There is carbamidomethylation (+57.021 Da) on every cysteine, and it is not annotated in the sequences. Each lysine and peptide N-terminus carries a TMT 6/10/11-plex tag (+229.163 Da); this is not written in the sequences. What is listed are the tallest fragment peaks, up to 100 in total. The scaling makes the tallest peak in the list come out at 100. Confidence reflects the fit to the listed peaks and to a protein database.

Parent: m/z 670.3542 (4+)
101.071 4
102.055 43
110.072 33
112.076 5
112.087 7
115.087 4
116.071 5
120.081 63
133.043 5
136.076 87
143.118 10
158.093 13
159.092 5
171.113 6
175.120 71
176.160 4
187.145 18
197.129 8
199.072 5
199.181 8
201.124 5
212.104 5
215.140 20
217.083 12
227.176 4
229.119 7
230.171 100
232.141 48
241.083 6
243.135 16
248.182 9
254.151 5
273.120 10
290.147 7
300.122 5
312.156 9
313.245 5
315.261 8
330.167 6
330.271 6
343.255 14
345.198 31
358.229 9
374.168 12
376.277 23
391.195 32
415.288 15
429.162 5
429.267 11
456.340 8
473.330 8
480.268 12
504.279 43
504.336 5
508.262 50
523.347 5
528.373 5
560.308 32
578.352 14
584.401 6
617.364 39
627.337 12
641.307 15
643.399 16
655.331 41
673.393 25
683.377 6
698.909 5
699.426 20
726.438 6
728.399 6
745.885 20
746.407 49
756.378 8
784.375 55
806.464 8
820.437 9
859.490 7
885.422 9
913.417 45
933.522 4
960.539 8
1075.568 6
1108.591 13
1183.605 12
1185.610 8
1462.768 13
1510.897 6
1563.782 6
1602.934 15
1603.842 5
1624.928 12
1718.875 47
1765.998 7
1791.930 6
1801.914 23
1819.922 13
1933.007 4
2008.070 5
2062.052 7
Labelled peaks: 175.120 (y1); 290.147 (y2); 391.195 (y3); 504.279 (y4); 617.364 (y5); 746.407 (y6); 859.490 (y7); 960.539 (y8); 1075.568 (y9); 1602.934 (y12); 1765.998 (y13); 345.198 (b1); 508.262 (b2); 655.331 (b3); 784.375 (b4); 913.417 (b5); 745.885 (b8^2+); 1603.842 (b9); 1718.875 (b10); 1819.922 (b11); 1933.007 (b12); 2062.052 (b13); 158.093 (y1-NH3); 273.120 (y2-NH3); 374.168 (y3-NH3); 728.399 (y6-H2O); 1801.914 (b11-H2O); 480.268 (a2); 627.337 (a3); 756.378 (a4); 885.422 (a5); 1791.930 (a11); 187.145 (internal TI-CO); 197.129 (internal TI-H2O); 199.072 (internal DT-H2O); 199.181 (internal II-CO); 201.124 (internal ID-CO); 215.140 (internal TI); 217.083 (internal DT); 227.176 (internal II); 229.119 (internal ID); 243.135 (internal IE); 312.156 (internal IDT-H2O); 330.167 (internal IDT); 415.288 (internal GK); 528.373 (internal GKI); 578.352 (internal YGK); 643.399 (internal GKID); 102.055 (immonium E); 112.087 (immonium R-NH3); 120.081 (immonium F); 136.076 (immonium Y); 230.171 (tag ion)
Proposed peptide: DYFEEYGKIDTIEIITDR (confidence 99%)
Mods: only the fixed ones; Molecular formula: C116[13C]8H190N24[15N]2O39; Precursor error: -0.6 ppm; Intensity explained: 71%; Species: Homo sapiens

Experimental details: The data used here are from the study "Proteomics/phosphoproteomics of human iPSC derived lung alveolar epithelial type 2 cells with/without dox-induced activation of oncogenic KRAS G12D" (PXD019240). The material is from Homo sapiens. Sample conditions: strain: iPSC line with NKX2-1 GFP and SFTPC tdTomato reporters; material: iPSC-derived alveolar epithelial type 2 cells; genotype: doxycycline-inducible KRAS G12D in AAVS1; extract: whole proteome; tmt mix: doxycycline vs vehicle. For digestion, trypsin was used. What were the spectra measured on? Q Exactive HF-X. The peak lists were processed by MaxQuant, which moves fragments of known charge to their 1+ m/z.